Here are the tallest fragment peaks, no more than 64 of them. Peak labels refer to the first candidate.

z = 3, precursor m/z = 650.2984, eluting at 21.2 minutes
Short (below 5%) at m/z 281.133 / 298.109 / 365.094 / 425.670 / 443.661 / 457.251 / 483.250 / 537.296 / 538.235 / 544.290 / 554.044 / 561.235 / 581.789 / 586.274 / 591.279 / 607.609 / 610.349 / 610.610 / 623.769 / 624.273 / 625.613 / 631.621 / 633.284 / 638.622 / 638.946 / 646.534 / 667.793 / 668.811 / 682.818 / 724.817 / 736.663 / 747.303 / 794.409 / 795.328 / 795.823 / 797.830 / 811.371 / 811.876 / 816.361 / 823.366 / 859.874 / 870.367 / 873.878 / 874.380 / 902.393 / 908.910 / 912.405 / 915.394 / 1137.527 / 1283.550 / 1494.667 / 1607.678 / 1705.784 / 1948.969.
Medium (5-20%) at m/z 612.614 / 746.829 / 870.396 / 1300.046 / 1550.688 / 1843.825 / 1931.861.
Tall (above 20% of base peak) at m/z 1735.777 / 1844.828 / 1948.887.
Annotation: no assignments
Peptide call: not identified
Observed mass: 1947.873 Da

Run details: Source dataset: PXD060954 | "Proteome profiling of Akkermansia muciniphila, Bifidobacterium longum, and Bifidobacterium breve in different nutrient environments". The sample was taken from Akkermansia muciniphila ATCC BAA-835. The digesting enzyme was trypsin. Analysis was carried out on timsTOF Pro.